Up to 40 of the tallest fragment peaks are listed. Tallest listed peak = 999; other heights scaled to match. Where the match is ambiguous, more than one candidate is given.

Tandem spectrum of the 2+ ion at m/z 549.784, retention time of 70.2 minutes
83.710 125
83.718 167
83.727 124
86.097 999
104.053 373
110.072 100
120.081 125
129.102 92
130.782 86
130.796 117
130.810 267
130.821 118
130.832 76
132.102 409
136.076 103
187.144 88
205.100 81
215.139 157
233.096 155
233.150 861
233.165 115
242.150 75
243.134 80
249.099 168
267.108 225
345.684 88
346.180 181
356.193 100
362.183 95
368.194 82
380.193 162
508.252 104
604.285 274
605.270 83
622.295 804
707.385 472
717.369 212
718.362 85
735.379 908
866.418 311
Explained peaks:
132.102,y1
233.150,y2
267.108,b2
380.193,b3
508.252,b4
622.295,b5
735.379,b6
368.194,b6^2+
866.418,b7
215.139,y2-H2O
346.180,y3-H2O
249.099,b2-H2O
362.183,b3-H2O
604.285,b5-H2O
605.270,b5-NH3
717.369,b6-H2O
707.385,a6
205.100,int. MT-CO
233.096,int. MT
242.150,int. IQ
356.193,int. IQN
86.097,imm(L/I)
104.053,imm(M)
110.072,imm(H)
Top candidate: EHIQNIMTL [99%]
Modified residues: none | Elemental formula: C47H79N13O15S | Theoretical neutral mass: 1097.5539 Da | Bond coverage: 7 of 8 | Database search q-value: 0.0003 | Observed mass: 1097.553 Da | Residues whose order the peaks leave open: E1-H2

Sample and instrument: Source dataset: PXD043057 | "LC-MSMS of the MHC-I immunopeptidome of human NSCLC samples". Species: Homo sapiens. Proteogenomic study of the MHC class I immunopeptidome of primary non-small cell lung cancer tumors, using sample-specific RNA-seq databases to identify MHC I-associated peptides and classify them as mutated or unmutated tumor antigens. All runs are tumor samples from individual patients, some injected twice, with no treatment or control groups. Frozen tumor tissue homogenized in CHAPS lysis buffer; MHC I complexes immunoprecipitated with W6/32 antibody beads, acid-eluted, peptides desalted on C18 stage tips; label-free nanoLC-MS/MS (C18, positive mode) on Q Exactive HF or Orbitrap Exploris 480. Conditions of this sample: material: lung tumor tissue; clinical group: non-small cell lung carcinoma; extract: MHC class I immunoprecipitation (W6/32), eluted peptides. The samples were not digested with a protease.